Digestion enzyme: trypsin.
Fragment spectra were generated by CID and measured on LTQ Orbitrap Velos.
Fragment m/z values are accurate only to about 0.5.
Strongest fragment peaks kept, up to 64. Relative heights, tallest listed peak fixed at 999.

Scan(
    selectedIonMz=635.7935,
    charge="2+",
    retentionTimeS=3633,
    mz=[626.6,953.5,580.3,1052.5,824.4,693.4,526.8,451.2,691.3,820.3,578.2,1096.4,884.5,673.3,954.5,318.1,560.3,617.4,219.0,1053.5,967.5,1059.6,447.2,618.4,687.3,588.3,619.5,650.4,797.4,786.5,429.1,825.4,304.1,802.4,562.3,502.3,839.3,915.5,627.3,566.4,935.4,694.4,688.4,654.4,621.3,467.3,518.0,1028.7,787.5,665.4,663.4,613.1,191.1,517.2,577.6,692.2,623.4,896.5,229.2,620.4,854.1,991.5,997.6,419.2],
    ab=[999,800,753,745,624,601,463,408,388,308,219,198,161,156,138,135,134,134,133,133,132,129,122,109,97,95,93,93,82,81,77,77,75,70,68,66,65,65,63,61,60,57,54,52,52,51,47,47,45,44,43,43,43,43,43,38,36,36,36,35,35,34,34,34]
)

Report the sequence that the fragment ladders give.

Precursor m/z 635.7935 at 2+ works out to 1269.572 Da neutral mass.

From the C-terminus, the y series, with water plus one proton (19.018) as its origin:
y2 304.1: +285.1 = possibly E + R, or V + W
y3 451.2: +147.1 = F
y4 580.3: +129.1 = E
y5 693.4: +113.1 = L/I
y6 824.4: +131.0 = M
y7 953.5: +129.1 = E
y8 1052.5: +99.0 = V
End of the y ladder to MH+: 218.1 = possibly A + F, or A + M(+15.99), or C + D, or M + S

b series, read from the N-terminus, beginning at a proton (1.007):
b2 219.0: +218.0 = possibly A + F, or A + M(+15.99), or C + D, or M + S
b3 318.1: +99.1 = V
b4 447.2: +129.1 = E
b5 578.2: +131.0 = M
b6 691.3: +113.1 = L/I
b7 820.3: +129.0 = E
b8 967.5: +147.2 = F
b9 1096.4: +128.9 = E
MH+ less water exceeds the last b ion by 156.2, corresponding to R

What the steps support is [218.0]VEMLEFER; they leave the rest open. Read L as L or I.

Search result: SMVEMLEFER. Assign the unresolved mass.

218.0 = SM (calculated 218.073)
The whole peptide comes to 1269.573 Da, against 1269.572 measured.

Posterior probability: 0.99
Marked peaks: y2+ (304.1), y3+ (451.2), y4+ (580.3), y5+ (693.4), y6+ (824.4), y7+ (953.5), y8+ (1052.5), y8++ (526.8), b2+ (219.0), b3+ (318.1), b4+ (447.2), b5+ (578.2), b6+ (691.3), b7+ (820.3), b8+ (967.5), b9+ (1096.4), y4-H2O+ (562.3), y7-H2O+ (935.4), b5-H2O+ (560.3), b6-H2O+ (673.3), b7-H2O+ (802.4), a2+ (191.1), a4+ (419.2), precursor-H2O++ (626.6), b6+ isotope (692.2), y5+ isotope (694.4), y6+ isotope (825.4), y7+ isotope (954.5), y8+ isotope (1053.5)